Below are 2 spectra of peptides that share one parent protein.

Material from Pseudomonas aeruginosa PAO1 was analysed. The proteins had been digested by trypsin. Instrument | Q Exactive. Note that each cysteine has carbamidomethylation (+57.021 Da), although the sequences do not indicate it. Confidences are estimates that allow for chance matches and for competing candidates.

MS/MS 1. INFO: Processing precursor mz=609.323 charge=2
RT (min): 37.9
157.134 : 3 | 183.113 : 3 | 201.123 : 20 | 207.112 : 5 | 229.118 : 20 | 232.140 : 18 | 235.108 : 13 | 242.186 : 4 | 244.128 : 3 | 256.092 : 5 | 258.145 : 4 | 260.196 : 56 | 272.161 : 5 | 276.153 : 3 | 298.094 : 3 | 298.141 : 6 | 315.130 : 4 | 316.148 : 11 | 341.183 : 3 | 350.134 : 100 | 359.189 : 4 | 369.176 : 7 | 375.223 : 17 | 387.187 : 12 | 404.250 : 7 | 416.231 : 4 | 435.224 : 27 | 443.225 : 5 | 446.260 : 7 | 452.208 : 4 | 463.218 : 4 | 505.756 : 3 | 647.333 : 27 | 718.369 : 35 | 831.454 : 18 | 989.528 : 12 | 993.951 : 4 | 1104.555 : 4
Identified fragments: 276.153 y2, 404.250 y3, 647.333 y6, 718.369 y7, 831.454 y8, 416.231 y8^2, 989.528 y10, 1104.555 y11, 229.118 b2, 316.148 b3, 387.187 b4, 258.145 y2-18, 298.141 b3-18, 369.176 b4-18, 201.123 a2, 359.189 a4, 272.161 internal SAL, 315.130 internal AGAD
Leading candidate: LDSALAGADKEK
Match confidence: almost certain, 99%

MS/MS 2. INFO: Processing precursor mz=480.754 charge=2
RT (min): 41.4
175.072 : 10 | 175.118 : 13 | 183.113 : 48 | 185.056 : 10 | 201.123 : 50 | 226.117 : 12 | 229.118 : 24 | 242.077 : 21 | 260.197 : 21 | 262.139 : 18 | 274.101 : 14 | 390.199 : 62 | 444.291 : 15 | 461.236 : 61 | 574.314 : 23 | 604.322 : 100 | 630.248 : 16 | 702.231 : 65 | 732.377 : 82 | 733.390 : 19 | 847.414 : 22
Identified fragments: 262.139 y2, 390.199 y4, 461.236 y5, 574.314 y6, 732.377 y8, 847.414 y9, 229.118 b2, 201.123 a2, 274.101 internal DSA
Leading candidate: LDSALAGADK
Match confidence: almost certain, 99%

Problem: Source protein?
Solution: nicotinamidase (PA4918, Q9HUP5).

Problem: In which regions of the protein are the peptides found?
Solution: LDSALAGADK (208-217), LDSALAGADKEK (208-219).

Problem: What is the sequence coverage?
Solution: Coverage by residue: 12 of 219 (5%).